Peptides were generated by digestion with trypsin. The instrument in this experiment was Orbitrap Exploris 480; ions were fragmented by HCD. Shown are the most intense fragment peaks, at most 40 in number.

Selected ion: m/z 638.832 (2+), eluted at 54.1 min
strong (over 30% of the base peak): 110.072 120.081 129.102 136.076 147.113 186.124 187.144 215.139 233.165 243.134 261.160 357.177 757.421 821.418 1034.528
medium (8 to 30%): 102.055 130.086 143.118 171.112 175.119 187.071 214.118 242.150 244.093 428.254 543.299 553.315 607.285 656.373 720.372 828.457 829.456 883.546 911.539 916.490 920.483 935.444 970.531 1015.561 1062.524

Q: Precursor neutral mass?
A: A neutral mass of 1275.649 Da follows from (m/z − 1.00728) × 2.

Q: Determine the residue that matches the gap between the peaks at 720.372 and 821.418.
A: Gap: 101.046 | Match: threonine (T) | Residue mass: 101.048

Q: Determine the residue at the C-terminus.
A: R, that is, arginine.

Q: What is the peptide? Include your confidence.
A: {"LENVTIDM(ox)LGR": 0.99}

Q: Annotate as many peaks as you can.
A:
- y1, 175.119
- y5, 607.285
- y6, 720.372
- y7, 821.418
- y8, 920.483
- y9, 1034.528
- b2, 243.134
- b3, 357.177
- y6-CH4SO, 656.373
- y7-CH4SO, 757.421
- y9-CH4SO, 970.531
- a2, 215.139
- imm(E), 102.055

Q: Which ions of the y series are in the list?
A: y1, y5, y6, y7, y8 and y9.

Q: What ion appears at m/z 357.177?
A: At m/z 357.177 the ion is b3, which denotes the first 3 residues (LEN), charge 1+.

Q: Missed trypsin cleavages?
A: The peptide contains none.